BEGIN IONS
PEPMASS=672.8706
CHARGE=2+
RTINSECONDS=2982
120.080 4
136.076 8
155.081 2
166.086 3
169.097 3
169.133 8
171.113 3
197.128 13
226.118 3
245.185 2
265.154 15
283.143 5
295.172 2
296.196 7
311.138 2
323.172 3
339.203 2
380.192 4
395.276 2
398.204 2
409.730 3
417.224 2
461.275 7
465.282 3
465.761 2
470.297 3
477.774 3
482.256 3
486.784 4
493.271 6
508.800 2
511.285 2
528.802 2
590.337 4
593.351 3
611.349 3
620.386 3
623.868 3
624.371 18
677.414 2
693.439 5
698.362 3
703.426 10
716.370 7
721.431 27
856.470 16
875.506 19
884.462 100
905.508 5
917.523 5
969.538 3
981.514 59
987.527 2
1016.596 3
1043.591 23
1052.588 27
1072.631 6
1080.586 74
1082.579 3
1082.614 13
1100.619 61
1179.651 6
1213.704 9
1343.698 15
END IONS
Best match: YPRPTTPAPVVF
Chance of being right: 99%
Other possibilities: nothing close
Mods: none
Theoretical neutral mass: 1343.7238 Da
Error: +2.1 ppm
Share of listed intensity explained: 54%
Source protein: F-box only protein 46 (FBXO46, Q6PJ61)
Species: Homo sapiens
Neutral mass: 1343.727 Da
Peak identities:
  884.462 b8
  1080.586 b10
  981.514 b9
  1052.588 a10
  856.470 a8
  265.154 y2
  197.128 internal PV
  169.133 internal PV-CO
  136.076 imm Y
  716.370 b6
  296.196 internal PVV
  461.275 y4
  1179.651 b11
  120.080 imm F
  166.086 y1
  169.097 internal PA
  482.256 b9-H2O++
  698.362 b6-H2O
  417.224 b3

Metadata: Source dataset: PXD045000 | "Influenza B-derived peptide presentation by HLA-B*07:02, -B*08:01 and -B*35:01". Species sampled: Homo sapiens. Sample conditions: strain: C1R.B*07:02; material: B-lymphoblastoid cells; genotype: transfected with HLA-B*07:02; treatment: uninfected; extract: HLA class I peptides immunopurified with W6/32 antibody; fraction: pool 2. Sample preparation did not include digestion with a protease. The data come from Q Exactive.